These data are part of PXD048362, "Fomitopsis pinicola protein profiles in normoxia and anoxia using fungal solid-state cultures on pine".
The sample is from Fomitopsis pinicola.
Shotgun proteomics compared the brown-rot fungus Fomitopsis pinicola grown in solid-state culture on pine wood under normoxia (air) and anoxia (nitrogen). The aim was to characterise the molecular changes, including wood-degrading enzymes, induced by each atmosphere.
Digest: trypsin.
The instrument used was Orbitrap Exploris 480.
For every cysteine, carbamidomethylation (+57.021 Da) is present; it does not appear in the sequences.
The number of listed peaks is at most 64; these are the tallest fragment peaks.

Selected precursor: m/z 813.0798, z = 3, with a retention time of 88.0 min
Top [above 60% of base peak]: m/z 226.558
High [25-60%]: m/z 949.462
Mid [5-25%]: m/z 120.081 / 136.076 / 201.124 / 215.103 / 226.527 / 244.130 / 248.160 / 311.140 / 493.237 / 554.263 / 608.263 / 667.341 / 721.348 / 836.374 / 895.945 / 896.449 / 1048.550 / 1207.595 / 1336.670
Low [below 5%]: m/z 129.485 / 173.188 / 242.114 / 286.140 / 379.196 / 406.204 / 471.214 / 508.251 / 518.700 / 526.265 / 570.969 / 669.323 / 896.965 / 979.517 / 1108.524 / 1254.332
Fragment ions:
* 248.160 = y2 +TK
* 1207.595 = y10
* 895.945 = y17^2+
* 215.103 = b2 +VD
* 286.140 = b3 +A
* 120.081 = imm(F)
* 136.076 = imm(Y)
* 896.449 = y17^2+ 13C
Top candidate: VDATFLPGSTIGATHWVAYAMTK
Confidence in the match: very likely, 90%
Other candidates: none found
Modified residues: none
Formula: C112H169N27O32S
Theoretical neutral mass: 2436.2148 Da
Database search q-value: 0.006
Protein: Enhancer of mRNA-decapping protein 4 WD40 repeat region domain-containing protein (FOMPIDRAFT_1026825, S8ESN7)
Measured neutral mass: 2436.218 Da
Order not fixed by the main ion series: V1-D2, T4-L6, P7-A13, T14-M21, T22-K23